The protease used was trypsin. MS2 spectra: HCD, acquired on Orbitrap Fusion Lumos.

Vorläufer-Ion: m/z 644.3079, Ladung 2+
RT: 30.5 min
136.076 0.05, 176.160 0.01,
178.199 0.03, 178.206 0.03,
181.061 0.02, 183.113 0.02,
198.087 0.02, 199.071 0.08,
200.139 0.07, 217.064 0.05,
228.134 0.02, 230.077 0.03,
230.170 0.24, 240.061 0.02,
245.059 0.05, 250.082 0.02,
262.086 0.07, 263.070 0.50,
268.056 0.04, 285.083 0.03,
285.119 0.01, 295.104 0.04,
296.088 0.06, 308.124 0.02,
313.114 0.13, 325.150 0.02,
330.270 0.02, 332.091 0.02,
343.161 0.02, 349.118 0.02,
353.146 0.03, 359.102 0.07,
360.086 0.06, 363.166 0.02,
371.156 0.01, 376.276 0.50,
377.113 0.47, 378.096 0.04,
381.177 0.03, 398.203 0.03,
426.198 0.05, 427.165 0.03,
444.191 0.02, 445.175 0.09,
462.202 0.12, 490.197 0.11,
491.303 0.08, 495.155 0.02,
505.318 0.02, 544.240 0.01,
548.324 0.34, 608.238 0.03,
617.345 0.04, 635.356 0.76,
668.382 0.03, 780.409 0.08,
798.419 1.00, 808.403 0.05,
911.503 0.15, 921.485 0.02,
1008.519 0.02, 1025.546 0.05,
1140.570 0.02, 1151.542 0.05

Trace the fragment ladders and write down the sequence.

The uncharged mass of the precursor at m/z 644.3079 (2+) is 1286.601 Da.

Here is the y series, read from the C-terminus and starting from water plus a proton (19.018):
y1 376.276: +357.258 = K(+229.16)
y2 491.303: +115.027 = D
y3 548.324: +57.021 = G
y4 635.356: +87.032 = S
y5 798.419: +163.063 = Y
y6 911.503: +113.084 = L/I
y7 1025.546: +114.043 = N
y8 1140.570: +115.024 = D
What remains between the final y ion and the whole peptide (MH+)? 147.04 = M(+15.99)

Beginning at a proton (1.007), read the b ions from the N-terminus:
b2 263.070: +262.063 = perhaps D + M(+15.99), or M + M (order unknown)
b3 377.113: +114.043 = N
b4 490.197: +113.084 = L/I

Calculated mass 1286.602 Da; matched peptide M(ox)DNIYSGDK(tmt). The ladders do not distinguish L from I.

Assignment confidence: 0.99
Identified fragments: 798.419 -> y5 | 635.356 -> y4 | 263.070 -> b2 | 376.276 -> y1 | 377.113 -> b3 | 548.324 -> y3 | 230.170 -> cleaved tag | 911.503 -> y6 | 313.114 -> b3-CH4SO | 462.202 -> a4 | 490.197 -> b4 | 199.071 -> b2-CH4SO | 491.303 -> y2 | 780.409 -> y5-H2O | 200.139 -> int NI-CO | 359.102 -> b3-H2O | 360.086 -> b3-NH3 | 1025.546 -> y7 | 245.059 -> b2-H2O | 426.198 -> b4-CH4SO | 136.076 -> imm(Y) | 617.345 -> y4-H2O | 230.077 -> int DN | 228.134 -> int NI | 343.161 -> int DNI | 308.124 -> int YSG | 1008.519 -> y7-NH3 | 349.118 -> a3 | 1140.570 -> y8